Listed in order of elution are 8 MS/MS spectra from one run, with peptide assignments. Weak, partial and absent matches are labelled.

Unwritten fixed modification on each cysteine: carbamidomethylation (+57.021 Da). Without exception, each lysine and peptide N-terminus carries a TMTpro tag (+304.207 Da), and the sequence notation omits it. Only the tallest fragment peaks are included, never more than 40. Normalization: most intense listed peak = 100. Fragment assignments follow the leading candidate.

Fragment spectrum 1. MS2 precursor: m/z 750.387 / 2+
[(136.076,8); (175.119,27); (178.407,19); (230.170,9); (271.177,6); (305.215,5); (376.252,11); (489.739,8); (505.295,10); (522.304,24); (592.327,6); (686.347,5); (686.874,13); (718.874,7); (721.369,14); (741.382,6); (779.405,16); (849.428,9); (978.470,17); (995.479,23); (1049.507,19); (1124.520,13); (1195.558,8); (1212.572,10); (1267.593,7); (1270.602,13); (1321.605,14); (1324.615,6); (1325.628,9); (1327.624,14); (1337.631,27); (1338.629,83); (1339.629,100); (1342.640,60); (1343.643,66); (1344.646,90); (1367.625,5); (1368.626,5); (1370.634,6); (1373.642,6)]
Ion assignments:
ion	m/z
y(1) +R	175.119
y(4) +AYL	522.304
y(6) +QE	779.405
y(8) +SE	995.479
y(9) +E	1124.520
b(1) +A	376.252
b(2) +E	505.295
b(3) +S	592.327
b(4) +E	721.369
b(5) +Q	849.428
b(6) +E	978.470
b(7) +A	1049.507
b(8) +Y	1212.572
y(2)-NH3	271.177
parent-H2O 2+	741.382
imm. Y	136.076
tag ion	305.215
Best hit: AESEQEAYLR
Match confidence: almost certain, 99%
Intensity explained: 28%
Protein: Diablo IAP-binding mitochondrial protein (DIABLO, Q9NR28)
Location: 228-237
Measured neutral mass: 1498.759 Da

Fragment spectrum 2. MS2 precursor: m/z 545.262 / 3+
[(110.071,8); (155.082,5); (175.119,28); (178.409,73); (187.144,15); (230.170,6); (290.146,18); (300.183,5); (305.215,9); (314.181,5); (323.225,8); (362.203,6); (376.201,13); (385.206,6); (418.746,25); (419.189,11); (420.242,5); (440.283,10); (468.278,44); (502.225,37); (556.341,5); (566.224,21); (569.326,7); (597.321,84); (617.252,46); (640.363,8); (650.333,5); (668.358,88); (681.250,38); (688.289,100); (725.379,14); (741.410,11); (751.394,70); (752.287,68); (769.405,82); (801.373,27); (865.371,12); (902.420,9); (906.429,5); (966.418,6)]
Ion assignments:
ion	m/z
y(1) +R	175.119
y(2) +D	290.146
y(3) +E	419.189
y(4) +M(ox)	566.224
y(5) +D	681.250
y(6) +A	752.287
y(7) +I	865.371
y(8) +T	966.418
b(1) +Y	468.278
b(2) +E	597.321
b(3) +A	668.358
b(4) +T	769.405
y(4)-CH4SO	502.225
y(5)-CH4SO	617.252
y(6)-CH4SO	688.289
y(7)-CH4SO	801.373
y(8)-CH4SO	902.420
b(4)-H2O	751.394
a(1)	440.283
a(2)	569.326
a(3)	640.363
a(4)	741.410
tag ion	305.215
Best hit: YEATIADM(ox)EDR
Match confidence: almost certain, 99%
Intensity explained: 80%
Protein: Myosin-14 (MYH14, Q7Z406)
Location: 1049-1059
Measured neutral mass: 1632.764 Da

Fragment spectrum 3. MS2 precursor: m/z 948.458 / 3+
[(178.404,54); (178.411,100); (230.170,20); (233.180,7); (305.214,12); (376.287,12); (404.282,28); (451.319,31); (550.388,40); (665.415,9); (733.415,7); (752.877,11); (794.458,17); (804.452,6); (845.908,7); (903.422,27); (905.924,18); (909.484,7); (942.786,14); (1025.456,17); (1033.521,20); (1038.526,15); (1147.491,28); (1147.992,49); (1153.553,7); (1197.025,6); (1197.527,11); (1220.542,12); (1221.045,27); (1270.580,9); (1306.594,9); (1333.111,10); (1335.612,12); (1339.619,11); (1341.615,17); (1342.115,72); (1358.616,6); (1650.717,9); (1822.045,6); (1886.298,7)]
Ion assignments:
ion	m/z
y(1) +K	451.319
y(2) +V	550.388
y(3) +D	665.415
y(4) +E	794.458
y(5) +D	909.484
y(6) +E	1038.526
y(7) +D	1153.553
y(9) +GE	1339.619
y(12) 2+ +RWE	905.924
y(21) 2+	1220.542
b(1) +V	404.282
b(6)	733.415
b(7) +A	804.452
b(10) +GGD	1033.521
b(13) 2+ +RWE	752.877
b(15) 2+ +GE	845.908
b(16) 2+ +D	903.422
b(18) 2+ +ED	1025.456
b(20) 2+ +ED	1147.491
b(21) 2+ +V	1197.025
a(1)	376.287
parent-NH3 3+	942.786
tag ion	305.214
b(20) 2+ isotope	1147.992
b(21) 2+ isotope	1197.527
y(21) 2+ isotope	1221.045
Best hit: VGGGGTAGGDRWEGEDEDEDVK
Match confidence: almost certain, 99%
Intensity explained: 57%
Protein: Eukaryotic translation initiation factor 3 subunit J (EIF3J, O75822)
Location: 28-49
Measured neutral mass: 2842.352 Da

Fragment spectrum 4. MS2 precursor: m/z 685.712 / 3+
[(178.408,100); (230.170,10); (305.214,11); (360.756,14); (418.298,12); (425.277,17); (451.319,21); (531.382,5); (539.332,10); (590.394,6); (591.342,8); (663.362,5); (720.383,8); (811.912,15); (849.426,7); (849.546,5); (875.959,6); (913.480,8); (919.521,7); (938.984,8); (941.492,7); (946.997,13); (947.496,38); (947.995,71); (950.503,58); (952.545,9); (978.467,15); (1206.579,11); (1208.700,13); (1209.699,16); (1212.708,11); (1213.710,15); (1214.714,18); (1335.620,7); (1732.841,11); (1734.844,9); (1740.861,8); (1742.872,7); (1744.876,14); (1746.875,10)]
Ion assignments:
ion	m/z
y(1) +K	451.319
y(3) 2+ +IR	360.756
y(4) +E	849.546
y(4) 2+	425.277
y(6) 2+ +ID	539.332
b(3) +SQA	591.342
b(4) +E	720.383
b(5) +E	849.426
b(6) +E	978.467
b(8) +ID	1206.579
b(9) +E	1335.620
y(2)-NH3	590.394
tag ion	305.214
Best hit: SQAEEEIDEIRK
Match confidence: almost certain, 99%
Intensity explained: 22%
Protein: FK506-binding protein 15 (FKBP15, Q5T1M5)
Location: 755-766
Measured neutral mass: 2054.114 Da

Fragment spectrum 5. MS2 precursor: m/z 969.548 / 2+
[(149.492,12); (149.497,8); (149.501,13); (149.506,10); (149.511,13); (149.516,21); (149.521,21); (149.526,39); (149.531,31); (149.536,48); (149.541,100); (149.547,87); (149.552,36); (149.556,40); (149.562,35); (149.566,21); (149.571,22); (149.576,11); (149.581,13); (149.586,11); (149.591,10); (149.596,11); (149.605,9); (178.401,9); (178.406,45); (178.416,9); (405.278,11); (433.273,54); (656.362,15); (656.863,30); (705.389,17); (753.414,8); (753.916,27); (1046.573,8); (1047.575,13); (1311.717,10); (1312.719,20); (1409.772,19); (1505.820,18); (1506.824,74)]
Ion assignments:
ion	m/z
y(10)	1046.573
y(13) +PPA	1311.717
y(13) 2+	656.362
y(15) +PP	1505.820
y(15) 2+	753.414
b(1) +Q	433.273
a(1)	405.278
Best hit: QPPPPAPPALQPPNGR
Match confidence: about even, 60%
Measured neutral mass: 1937.081 Da

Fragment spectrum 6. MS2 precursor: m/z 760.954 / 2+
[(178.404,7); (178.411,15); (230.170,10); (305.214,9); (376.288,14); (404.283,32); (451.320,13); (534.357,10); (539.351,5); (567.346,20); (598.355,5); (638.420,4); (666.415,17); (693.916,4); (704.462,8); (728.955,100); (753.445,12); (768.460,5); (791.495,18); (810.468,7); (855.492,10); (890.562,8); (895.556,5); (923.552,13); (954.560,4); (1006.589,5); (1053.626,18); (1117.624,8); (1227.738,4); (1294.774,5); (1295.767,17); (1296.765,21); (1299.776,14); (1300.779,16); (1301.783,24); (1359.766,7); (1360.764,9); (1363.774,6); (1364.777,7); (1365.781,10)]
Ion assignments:
ion	m/z
y(1) +K	451.320
y(2) +M(ox)	598.355
y(4) +GL	768.460
y(5) +S	855.492
y(6) +V	954.560
y(7) +Y	1117.624
b(1) +V	404.283
b(2) +Y	567.346
b(3) +V	666.415
b(4) +S	753.445
b(5) +G	810.468
b(6) +L	923.552
y(2)-CH4SO	534.357
y(4)-CH4SO	704.462
y(5)-CH4SO	791.495
y(6)-CH4SO	890.562
y(7)-CH4SO	1053.626
b(7)-CH4SO	1006.589
a(1)	376.288
a(2)	539.351
a(3)	638.420
a(6)	895.556
parent-CH4SO 2+	728.955
tag ion	305.214
Best hit: VYVSGLM(ox)K
Match confidence: almost certain, 99%
Intensity explained: 67%
Protein: Adipocyte plasma membrane-associated protein (APMAP, Q9HDC9)
Location: 284-291
Measured neutral mass: 1519.893 Da

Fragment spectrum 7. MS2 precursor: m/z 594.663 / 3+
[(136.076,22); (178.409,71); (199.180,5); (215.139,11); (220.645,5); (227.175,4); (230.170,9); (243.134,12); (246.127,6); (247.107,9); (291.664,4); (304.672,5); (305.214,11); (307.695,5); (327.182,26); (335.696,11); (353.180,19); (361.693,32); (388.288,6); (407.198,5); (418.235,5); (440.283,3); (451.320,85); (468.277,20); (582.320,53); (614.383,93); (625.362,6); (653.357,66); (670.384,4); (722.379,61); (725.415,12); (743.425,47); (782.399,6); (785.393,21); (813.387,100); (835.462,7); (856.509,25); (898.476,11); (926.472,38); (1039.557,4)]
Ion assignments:
ion	m/z
y(1) +K	451.320
y(2) +Y	614.383
y(2) 2+	307.695
y(3) +E	743.425
y(4) +L	856.509
b(1) +Y	468.277
b(2) +N	582.320
b(3) +A	653.357
b(4) +C	813.387
b(5) +I	926.472
b(6) +L	1039.557
y(3)-H2O	725.415
a(1)	440.283
a(3)	625.362
a(4)	785.393
a(5)	898.476
int. IL-CO	199.180
int. LE-CO	215.139
int. IL	227.175
int. LE	243.134
imm. Y	136.076
tag ion	305.214
Best hit: YNACILEYK
Match confidence: almost certain, 99%
Intensity explained: 69%
Protein: DNA damage-binding protein 1 (DDB1, Q16531)
Location: 84-92
Measured neutral mass: 1780.967 Da

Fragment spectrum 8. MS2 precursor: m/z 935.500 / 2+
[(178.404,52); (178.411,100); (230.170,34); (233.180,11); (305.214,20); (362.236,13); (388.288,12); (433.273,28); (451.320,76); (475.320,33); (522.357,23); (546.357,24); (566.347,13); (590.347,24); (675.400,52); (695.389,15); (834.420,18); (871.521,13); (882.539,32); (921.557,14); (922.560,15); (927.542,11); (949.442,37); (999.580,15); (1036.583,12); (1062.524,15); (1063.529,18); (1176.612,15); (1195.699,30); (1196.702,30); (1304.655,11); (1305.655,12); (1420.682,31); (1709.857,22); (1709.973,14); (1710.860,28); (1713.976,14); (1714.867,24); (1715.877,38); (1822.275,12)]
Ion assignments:
ion	m/z
y(1) +K	451.320
y(2) +D	566.347
y(3) +E	695.389
y(5) +LL	921.557
y(6) +D	1036.583
b(1) +G	362.236
b(2) +I	475.320
b(3) +D	590.347
b(5) +ED	834.420
b(6) +D	949.442
b(7) +L	1062.524
b(9) +LE	1304.655
tag ion	305.214
y(5) isotope	922.560
b(7) isotope	1063.529
b(9) isotope	1305.655
Best hit: GIDEDDLLEDK
Match confidence: almost certain, 99%
Intensity explained: 34%
Protein: Transcription initiation protein SPT3 homolog (SUPT3H, O75486)
Location: 113-123
Measured neutral mass: 1868.985 Da

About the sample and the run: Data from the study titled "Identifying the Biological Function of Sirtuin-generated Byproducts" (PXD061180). The sample derives from Homo sapiens. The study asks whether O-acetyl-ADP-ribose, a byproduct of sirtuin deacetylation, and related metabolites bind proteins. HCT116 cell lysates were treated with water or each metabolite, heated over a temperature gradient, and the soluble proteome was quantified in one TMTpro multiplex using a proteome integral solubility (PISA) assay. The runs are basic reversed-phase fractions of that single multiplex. Sample conditions: strain: HCT116; material: cell lysate; extract: soluble fraction after 48-58 °C heat gradient; multiplexed treatments: water control, O-acetyl-ADP-ribose, ADP-ribose, nicotinamide, NAD, AMP (1 mM each). The digesting enzyme was trypsin. For these measurements the instrument was Orbitrap Fusion Lumos and fragmentation was done by HCD.